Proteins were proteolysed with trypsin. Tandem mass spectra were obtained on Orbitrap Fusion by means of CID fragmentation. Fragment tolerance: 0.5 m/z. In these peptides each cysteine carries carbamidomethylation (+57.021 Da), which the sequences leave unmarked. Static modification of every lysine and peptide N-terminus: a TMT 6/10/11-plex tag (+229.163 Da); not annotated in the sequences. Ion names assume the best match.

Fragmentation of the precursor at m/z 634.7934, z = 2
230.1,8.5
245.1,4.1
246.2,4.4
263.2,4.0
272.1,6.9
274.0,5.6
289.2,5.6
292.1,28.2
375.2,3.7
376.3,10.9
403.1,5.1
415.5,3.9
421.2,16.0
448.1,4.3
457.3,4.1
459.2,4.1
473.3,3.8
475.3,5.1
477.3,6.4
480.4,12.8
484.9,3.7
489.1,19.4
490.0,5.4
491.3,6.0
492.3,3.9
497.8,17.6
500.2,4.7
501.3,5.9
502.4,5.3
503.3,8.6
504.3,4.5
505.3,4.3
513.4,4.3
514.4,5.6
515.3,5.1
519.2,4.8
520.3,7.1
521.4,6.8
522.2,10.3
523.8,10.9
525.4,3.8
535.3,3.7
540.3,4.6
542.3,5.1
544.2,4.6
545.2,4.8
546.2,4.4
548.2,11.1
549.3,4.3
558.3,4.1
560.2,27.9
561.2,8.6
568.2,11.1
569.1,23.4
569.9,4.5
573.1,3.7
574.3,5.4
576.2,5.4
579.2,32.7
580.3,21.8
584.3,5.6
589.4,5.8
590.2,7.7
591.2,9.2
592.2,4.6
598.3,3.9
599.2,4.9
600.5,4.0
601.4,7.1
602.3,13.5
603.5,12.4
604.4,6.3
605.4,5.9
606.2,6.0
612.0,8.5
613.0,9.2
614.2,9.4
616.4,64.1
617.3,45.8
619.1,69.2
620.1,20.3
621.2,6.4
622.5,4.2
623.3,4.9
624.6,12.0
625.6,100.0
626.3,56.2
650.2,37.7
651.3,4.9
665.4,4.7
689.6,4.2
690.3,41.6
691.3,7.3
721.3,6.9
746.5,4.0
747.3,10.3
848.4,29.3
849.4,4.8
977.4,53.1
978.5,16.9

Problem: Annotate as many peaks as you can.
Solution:
292.1	y2 +CL
421.2	y3 +E
522.2	y4 +T
579.2	y5 +G
650.2	y6 +A
721.3	y7 +A
477.3	b2 +SC
548.2	b3 +A
690.3	b5 +AA
747.3	b6 +G
848.4	b7 +T
977.4	b8 +E
403.1	y3-H2O
459.2	b2-H2O
602.3	b4-NH3
289.2	a1
520.3	a3
591.2	a4
625.6	precursor-H2O^2
549.3	b3 13C
651.3	y6 13C
691.3	b5 13C
849.4	b7 13C
978.5	b8 13C

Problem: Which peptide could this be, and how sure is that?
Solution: SCAAAGTECL (0.99)

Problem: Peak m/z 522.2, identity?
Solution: The signal at m/z 522.2 corresponds to y4, namely the last 4 residues (TECL), charge 1+.

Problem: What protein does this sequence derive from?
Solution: Trypsin (P00761, Sus scrofa), residues 116 to 125.

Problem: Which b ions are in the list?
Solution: b2, b3, b5, b6, b7 and b8.

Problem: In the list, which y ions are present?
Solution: y2, y3, y4, y5, y6 and y7.